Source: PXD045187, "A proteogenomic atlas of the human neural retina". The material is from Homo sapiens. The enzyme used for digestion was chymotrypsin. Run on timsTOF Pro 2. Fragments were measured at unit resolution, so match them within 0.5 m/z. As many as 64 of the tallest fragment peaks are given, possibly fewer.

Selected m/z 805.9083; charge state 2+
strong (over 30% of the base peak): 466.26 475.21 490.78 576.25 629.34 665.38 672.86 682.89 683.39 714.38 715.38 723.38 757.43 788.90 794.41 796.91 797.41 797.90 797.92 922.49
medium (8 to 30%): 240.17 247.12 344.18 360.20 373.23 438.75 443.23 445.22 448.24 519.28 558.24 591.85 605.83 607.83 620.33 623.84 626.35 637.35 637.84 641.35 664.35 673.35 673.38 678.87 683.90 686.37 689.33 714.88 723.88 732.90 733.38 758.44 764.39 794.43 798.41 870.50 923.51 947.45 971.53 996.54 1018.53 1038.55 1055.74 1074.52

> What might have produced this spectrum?
1. MDLDTIKEKAQATF: confident

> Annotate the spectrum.
466.26 y(4) | 665.38 y(6) | 794.41 y(7) | 922.49 y(8) | 626.35 y(11)++ | 682.89 y(12)++ | 247.12 b(2) | 360.20 b(3) | 475.21 b(4) | 576.25 b(5) | 689.33 b(6) | 1074.52 b(9) | 672.86 b(12)++ | 723.38 b(13)++ | 448.24 y(4)-H2O | 519.28 y(5)-H2O | 1018.53 y(9)-NH3 | 558.24 b(5)-H2O | 796.91 parent-H2O++ | 923.51 y(8) M+1

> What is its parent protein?
Complexin-4 (CPLX4, Q7Z7G2), residues 133 to 146.

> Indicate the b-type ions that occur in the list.
b2, b3, b4, b5, b6, b9, b12 and b13.